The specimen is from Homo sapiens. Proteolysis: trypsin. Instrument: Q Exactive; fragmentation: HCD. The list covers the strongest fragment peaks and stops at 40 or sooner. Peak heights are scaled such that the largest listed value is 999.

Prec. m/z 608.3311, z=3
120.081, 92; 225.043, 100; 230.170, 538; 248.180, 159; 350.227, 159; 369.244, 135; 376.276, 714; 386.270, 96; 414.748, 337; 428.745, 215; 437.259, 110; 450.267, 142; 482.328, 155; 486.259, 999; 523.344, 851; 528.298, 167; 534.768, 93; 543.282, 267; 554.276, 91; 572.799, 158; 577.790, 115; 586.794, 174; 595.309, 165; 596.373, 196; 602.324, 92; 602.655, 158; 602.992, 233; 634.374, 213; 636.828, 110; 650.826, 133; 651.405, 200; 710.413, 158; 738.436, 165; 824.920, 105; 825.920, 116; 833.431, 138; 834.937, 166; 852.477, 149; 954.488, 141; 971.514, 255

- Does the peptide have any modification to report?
  Yes, it carries a TMT 6/10/11-plex tag on the N-terminus and a TMT 6/10/11-plex tag on K11.

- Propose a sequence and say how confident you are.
  [TMT6plex]-RINNEDNSQFK[TMT6plex] [0.99]

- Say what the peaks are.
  [(376.276, "y1"), (523.344, "y2"), (651.405, "y3"), (738.436, "y4"), (852.477, "y5"), (386.270, "b1"), (428.745, "b5++"), (971.514, "b6"), (486.259, "b6++"), (543.282, "b7++"), (586.794, "b8++"), (650.826, "b9++"), (634.374, "y3-NH3"), (482.328, "b2-NH3"), (596.373, "b3-NH3"), (710.413, "b4-NH3"), (954.488, "b6-NH3"), (534.768, "b7-NH3++"), (577.790, "b8-H2O++"), (602.324, "parent-H2O+++"), (602.655, "parent-NH3+++"), (120.081, "Imm-F"), (230.170, "whole tag"), (602.992, "parent-NH3+++ 13C")]

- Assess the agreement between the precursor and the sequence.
  Expected m/z 608.3319; deviation -1.3 ppm.

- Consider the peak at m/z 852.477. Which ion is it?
  m/z 852.477 is y5: the last 5 residues (NSQFK), charge 1+.

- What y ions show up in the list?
  y1, y2, y3, y4 and y5.